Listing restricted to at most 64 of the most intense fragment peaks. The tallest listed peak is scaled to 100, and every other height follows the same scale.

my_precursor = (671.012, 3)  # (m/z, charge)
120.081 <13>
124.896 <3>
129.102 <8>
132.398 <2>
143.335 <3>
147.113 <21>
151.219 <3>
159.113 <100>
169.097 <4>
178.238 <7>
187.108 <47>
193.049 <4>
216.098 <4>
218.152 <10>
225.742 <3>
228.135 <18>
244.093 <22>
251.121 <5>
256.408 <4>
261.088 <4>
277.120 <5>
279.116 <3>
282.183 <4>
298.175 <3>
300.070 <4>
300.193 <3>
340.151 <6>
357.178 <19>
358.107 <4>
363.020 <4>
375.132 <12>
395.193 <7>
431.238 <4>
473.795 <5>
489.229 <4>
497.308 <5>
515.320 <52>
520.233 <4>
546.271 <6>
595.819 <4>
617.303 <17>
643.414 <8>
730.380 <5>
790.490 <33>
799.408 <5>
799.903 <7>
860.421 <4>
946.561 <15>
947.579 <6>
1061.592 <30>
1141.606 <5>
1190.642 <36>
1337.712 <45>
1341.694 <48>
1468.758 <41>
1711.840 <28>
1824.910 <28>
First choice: SVLNEMFEDGVFKPTVAK
Certainty: confident, 99%
PTMs: none; Formula: C91H143N21O28S; Monoisotopic mass: 2010.0132 Da; Backbone bonds with an ion: 14 of 17; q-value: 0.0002; Protein match: Uncharacterized protein LOC113503664 (LOC113503664, A0A7E5WL72); Residues: 1518-1535; Observed mass: 2010.014 Da
Fragment matches: 120.08 = immonium F | 129.10 = y1-H2O | 147.11 = y1 | 159.11 = y3^2 | 169.10 = b2-H2O | 187.11 = b2 | 216.10 = int NE-CO | 218.15 = y2 | 228.14 = int LN | 244.09 = int NE | 251.12 = int MF-CO | 277.12 = int FE | 279.12 = int MF | 282.18 = b3-H2O | 298.18 = int PTV | 300.19 = b3 | 357.18 = int LNE | 375.13 = int NEM | 473.80 = y9^2 | 497.31 = y5-H2O | 515.32 = y5 | 595.82 = y11^2 | 643.41 = y6 | 790.49 = y7 | 799.41 = y14^2 | 799.90 = y14^2+i | 946.56 = y9 | 1061.59 = y10 | 1190.64 = y11 | 1337.71 = y12 | 1468.76 = y13 | 1711.84 = y15 | 1824.91 = y16

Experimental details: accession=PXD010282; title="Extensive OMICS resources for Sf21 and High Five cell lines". Organisms in this study: Spodoptera frugiperda and Trichoplusia ni. Sample conditions: strain: High Five; material: cells; extract: tryptic peptides, high pH reversed-phase prefractionated; method: MaxQuant Andromeda peak list, HCD FTMS. Digested with trypsin. These are deconvoluted peaks, so an ion of higher charge, the precursor included, can appear at its 1+ m/z.